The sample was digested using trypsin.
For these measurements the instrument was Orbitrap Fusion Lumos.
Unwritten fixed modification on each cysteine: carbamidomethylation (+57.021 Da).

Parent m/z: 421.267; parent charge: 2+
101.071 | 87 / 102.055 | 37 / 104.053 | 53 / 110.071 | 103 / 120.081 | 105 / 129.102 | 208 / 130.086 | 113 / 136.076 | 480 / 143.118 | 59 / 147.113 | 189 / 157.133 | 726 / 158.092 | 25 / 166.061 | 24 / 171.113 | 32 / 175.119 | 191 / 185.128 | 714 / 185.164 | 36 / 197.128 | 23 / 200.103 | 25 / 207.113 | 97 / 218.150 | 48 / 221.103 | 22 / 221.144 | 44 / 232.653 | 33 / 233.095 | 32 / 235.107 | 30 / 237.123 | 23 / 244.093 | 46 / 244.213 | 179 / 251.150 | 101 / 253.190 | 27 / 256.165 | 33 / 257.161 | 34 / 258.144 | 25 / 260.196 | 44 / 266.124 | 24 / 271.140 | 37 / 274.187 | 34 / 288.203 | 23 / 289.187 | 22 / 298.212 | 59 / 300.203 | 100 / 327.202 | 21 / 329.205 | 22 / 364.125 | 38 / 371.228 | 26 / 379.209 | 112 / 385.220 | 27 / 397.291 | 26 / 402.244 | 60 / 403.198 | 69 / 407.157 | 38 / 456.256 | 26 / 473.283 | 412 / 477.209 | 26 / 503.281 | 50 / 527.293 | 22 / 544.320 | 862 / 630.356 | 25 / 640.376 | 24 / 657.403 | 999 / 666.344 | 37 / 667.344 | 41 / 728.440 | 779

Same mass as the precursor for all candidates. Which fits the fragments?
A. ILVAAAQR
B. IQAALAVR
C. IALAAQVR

C, i.e. IALAAQVR. Matched ions (b and y): 2 for A, 3 for B and 10 for C.

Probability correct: 0.99
Annotated peaks: 175.119 (y1) | 274.187 (y2) | 402.244 (y3) | 473.283 (y4) | 544.320 (y5) | 657.403 (y6) | 329.205 (y6++) | 728.440 (y7) | 185.128 (b2) | 298.212 (b3) | 158.092 (y1-NH3) | 257.161 (y2-NH3) | 385.220 (y3-NH3) | 456.256 (y4-NH3) | 527.293 (y5-NH3) | 640.376 (y6-NH3) | 157.133 (a2) | 200.103 (internal AQ) | 256.165 (internal ALA) | 271.140 (internal AAQ) | 327.202 (internal ALAA) | 101.071 (immonium Q)